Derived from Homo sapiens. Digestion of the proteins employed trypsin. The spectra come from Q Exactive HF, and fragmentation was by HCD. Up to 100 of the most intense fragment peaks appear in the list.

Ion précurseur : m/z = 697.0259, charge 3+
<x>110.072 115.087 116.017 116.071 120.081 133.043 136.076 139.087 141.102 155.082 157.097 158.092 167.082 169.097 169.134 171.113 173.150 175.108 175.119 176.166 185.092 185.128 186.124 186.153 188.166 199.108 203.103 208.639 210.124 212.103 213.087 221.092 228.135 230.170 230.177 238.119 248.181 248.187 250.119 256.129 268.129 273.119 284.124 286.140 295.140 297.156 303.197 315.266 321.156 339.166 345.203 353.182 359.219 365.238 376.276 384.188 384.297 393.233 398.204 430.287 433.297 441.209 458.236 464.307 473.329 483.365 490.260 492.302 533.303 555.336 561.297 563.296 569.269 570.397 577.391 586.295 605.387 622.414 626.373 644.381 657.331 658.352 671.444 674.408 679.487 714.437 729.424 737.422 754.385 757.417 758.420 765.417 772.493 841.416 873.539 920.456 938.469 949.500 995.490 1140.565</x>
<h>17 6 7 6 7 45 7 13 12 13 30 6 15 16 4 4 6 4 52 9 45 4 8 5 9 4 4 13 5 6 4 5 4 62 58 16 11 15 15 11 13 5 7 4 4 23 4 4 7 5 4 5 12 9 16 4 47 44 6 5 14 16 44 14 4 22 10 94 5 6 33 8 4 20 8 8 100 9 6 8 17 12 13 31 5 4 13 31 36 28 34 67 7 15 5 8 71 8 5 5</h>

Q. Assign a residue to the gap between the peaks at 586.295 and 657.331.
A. The match is alanine (A): gap 71.036, residue mass 71.037.

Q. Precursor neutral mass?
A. Subtract 1.00728 from the m/z and multiply the result by 3: 2088.056 Da.

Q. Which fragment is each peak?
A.
* 133.043 = immonium C(cam)
* 136.076 = immonium Y
* 158.092 = y1-NH3+
* 175.119 = y1+
* 230.170 = whole tag
* 238.119 = internal SPA-H2O
* 256.129 = internal SPA
* 268.129 = internal PST-H2O
* 273.119 = y2-NH3+
* 284.124 = internal PAD
* 286.140 = internal PST
* 297.156 = internal PAQ
* 353.182 = internal PSPA
* 365.238 = a1+
* 384.188 = internal SPAQ
* 393.233 = b1+
* 441.209 = y4-NH3+
* 458.236 = y4+
* 464.307 = a2+
* 492.302 = b2+
* 569.269 = y5-NH3+
* 577.391 = a3+
* 586.295 = y5+
* 605.387 = b3+
* 657.331 = y6+
* 737.422 = a4+
* 754.385 = y7+
* 765.417 = b4+
* 841.416 = y8+
* 920.456 = y9-H2O+
* 938.469 = y9+
* 949.500 = b6+
* 1140.565 = y11+

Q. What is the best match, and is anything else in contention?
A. {"(+229.16)-YVLC(+57.02)PSTTPSPAQPADR": 0.99}

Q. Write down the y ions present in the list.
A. y1, y4, y5, y6, y7, y8, y9 and y11.

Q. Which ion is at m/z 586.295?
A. m/z 586.295 is due to y5+, that is, the last 5 residues (QPADR), charge 1+.

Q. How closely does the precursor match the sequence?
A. +2.2 ppm, based on a calculated m/z of 697.0244.